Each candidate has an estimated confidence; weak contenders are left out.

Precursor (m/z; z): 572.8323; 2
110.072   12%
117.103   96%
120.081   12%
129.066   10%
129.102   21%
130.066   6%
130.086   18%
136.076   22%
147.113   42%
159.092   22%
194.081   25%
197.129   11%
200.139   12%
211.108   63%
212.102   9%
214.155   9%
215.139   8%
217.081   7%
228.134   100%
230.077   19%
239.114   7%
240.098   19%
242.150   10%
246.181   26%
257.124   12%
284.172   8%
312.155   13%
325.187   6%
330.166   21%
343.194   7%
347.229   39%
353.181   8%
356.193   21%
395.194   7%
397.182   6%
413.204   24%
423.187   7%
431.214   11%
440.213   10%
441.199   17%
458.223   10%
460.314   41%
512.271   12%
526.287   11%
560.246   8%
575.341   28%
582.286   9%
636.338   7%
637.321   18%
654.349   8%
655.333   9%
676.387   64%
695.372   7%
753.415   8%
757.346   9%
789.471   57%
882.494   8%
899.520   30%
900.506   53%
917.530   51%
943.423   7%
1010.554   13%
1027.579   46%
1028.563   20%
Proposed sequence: VQQLTDLTVK
Estimated probability: 0.99
Mods: none
Theoretical neutral mass: 1143.6499 Da
Precursor mass error: +0.1 ppm
Explained intensity: 63%
Bond coverage: 8 of 9
Explained peaks: [(129.102, "y1-H2O"), (130.086, "y1-NH3"), (147.113, "y1"), (197.129, "internal LT-H2O"), (200.139, "a2"), (211.108, "b2-NH3"), (214.155, "internal QL-CO"), (215.139, "internal LT"), (217.081, "internal TD"), (228.134, "b2"), (242.150, "internal QL"), (246.181, "y2"), (257.124, "internal QQ"), (312.155, "internal LTD-H2O"), (330.166, "internal LTD"), (347.229, "y3"), (356.193, "b3"), (431.214, "internal TDLT"), (458.223, "internal QLTD"), (460.314, "y4"), (575.341, "y5"), (676.387, "y6"), (789.471, "y7"), (899.520, "y8-H2O"), (900.506, "y8-NH3"), (917.530, "y8"), (1027.579, "y9-H2O"), (1028.563, "y9-NH3")]

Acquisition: Species listed for the study: Spodoptera frugiperda and Trichoplusia ni. Sample conditions: strain: Sf21; material: cells; extract: tryptic peptides, high pH reversed-phase prefractionated; method: MaxQuant Andromeda peak list, HCD FTMS. The enzyme used for digestion was trypsin. Note that fragments of known charge are reported as if singly charged.